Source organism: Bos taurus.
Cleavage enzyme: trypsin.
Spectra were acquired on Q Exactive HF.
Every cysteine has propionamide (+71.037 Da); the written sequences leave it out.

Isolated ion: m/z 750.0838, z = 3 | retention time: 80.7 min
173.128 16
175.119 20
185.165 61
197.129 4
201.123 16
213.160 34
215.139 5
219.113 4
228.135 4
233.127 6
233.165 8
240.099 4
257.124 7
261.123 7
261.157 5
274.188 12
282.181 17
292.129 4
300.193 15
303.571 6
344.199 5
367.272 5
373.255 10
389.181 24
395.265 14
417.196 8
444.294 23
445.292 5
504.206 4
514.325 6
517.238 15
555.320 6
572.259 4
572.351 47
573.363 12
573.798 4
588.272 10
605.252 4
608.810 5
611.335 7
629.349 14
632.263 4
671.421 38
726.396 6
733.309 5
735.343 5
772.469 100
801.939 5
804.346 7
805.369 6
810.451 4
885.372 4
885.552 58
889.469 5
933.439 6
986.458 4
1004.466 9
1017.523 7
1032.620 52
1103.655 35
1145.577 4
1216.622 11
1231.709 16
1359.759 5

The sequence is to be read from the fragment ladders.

For precursor m/z 750.0838 and charge 3+: neutral mass 2247.230 Da.

y fragments, read from the C-terminus, starting with one water and one proton (19.018):
y1 175.119: +156.101 = R
y2 274.188: +99.069 = V
y3 373.255: +99.067 = V
y4 444.294: +71.039 = A
y5 572.351: +128.057 = Q
y6 671.421: +99.070 = V
y7 772.469: +101.048 = T
y8 885.552: +113.083 = L/I
y9 1032.620: +147.068 = F
y10 1103.655: +71.035 = A
y11 1231.709: +128.054 = Q
Gap between the last y ion and the whole peptide (MH+): 1016.53 = an unresolved gap

For the b series, read from the N-terminus and start from a proton (1.007):
b2 213.160: +212.153 = a gap, perhaps L/I + V
b3 300.193: +87.033 = S
b5 514.325: +214.132 = a gap, perhaps L/I + T
b6 629.349: +115.024 = D
b7 726.396: +97.047 = P
b8 889.469: +163.073 = Y
b9 1017.523: +128.054 = Q
b10 1145.577: +128.054 = Q
b11 1216.622: +71.045 = A

What the steps support is [212.153 Da]S[214.132 Da]DPYQQAFLTVQAVVR; they leave the rest open. Leu and Ile weigh the same, so both are written L.

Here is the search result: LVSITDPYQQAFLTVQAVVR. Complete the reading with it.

212.153: LV, 212.152 by calculation
214.132: IT, 214.132 by calculation
Calculated mass 2247.226 Da; observed 2247.230 Da.

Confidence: 99%
Peak annotations: y7 772.469; a2 185.165; y8 885.552; y9 1032.620; y5 572.351; y6 671.421; y10 1103.655; b2 213.160; PYQ internal 389.181; y4 444.294; y1 175.119; b3-H2O 282.181; SI internal 201.123; SI-CO internal 173.128; y11 1231.709; b3 300.193; PYQQ internal 517.238; b6 629.349; b4-H2O 395.265; y2 274.188; b11 1216.622; y3 373.255; FL-CO internal 233.165; SITD internal 417.196; b6-H2O 611.335; QQ internal 257.124; PY internal 261.123; b9 1017.523; b5 514.325; b7 726.396; PY-CO internal 233.127; y5-NH3 555.320; PYQQAF internal 735.343; FL internal 261.157; IT internal 215.139; b8 889.469; y14-NH3++ 801.939; AF internal 219.113; y14++ 810.451; b10 1145.577; IT-H2O internal 197.129; VQ internal 228.135; YQ internal 292.129; DPYQ internal 504.206